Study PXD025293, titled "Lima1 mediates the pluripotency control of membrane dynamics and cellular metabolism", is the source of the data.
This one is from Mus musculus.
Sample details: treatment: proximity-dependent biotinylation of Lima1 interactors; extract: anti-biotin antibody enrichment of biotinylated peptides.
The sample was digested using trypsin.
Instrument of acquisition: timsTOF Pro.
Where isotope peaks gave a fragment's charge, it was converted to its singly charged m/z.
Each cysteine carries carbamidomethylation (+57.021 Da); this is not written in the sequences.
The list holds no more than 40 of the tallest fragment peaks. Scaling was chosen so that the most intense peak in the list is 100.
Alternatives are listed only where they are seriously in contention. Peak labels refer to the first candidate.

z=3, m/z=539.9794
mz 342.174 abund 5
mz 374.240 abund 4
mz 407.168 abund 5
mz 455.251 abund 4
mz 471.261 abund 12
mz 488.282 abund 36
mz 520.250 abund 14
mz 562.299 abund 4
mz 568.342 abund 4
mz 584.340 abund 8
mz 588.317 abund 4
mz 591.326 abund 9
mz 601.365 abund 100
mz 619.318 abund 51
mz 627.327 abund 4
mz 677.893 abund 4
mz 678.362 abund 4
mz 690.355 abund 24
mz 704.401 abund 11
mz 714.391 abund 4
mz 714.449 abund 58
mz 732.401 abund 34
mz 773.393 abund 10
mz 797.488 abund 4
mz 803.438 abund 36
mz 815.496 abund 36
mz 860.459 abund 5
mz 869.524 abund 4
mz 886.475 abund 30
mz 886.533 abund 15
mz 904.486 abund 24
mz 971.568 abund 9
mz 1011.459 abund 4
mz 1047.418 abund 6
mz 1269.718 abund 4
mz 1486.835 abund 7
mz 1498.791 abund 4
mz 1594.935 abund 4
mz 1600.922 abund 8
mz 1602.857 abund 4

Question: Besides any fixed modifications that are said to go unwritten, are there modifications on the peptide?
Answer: None to report.

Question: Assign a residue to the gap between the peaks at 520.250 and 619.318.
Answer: The match is valine (V): gap 99.068, residue mass 99.068.

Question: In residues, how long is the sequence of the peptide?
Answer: It contains 15 residues.

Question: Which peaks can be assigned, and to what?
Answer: y3+ +NLK at 374.240, y4+ +N at 488.282, y5+ +L at 601.365, y6+ +L at 714.449, y7+ +T at 815.496, y8+ +A at 886.533, b5+ at 520.250, b6+ +V at 619.318, b7+ +L at 732.401, b8+ +A at 803.438, b9+ +T at 904.486, y5-NH3+ at 584.340, y7-H2O+ at 797.488, y14-H2O+ at 1486.835, b7-H2O+ at 714.391, b9-H2O+ at 886.475, a6+ at 591.326, int. LNN at 342.174, int. GPHD at 407.168, int. PHDVL at 562.299

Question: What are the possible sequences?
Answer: IGPHDVLATLLNNLK
Certainty: 0.99

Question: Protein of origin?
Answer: Splicing factor 3B subunit 1 (Sf3b1, Q99NB9), residues 1088 to 1102.

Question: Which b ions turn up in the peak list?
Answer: b5, b6, b7, b8 and b9.

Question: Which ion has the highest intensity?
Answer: At m/z 601.365 the ion is y5+, which denotes the last 5 residues (LNNLK), charge 1+.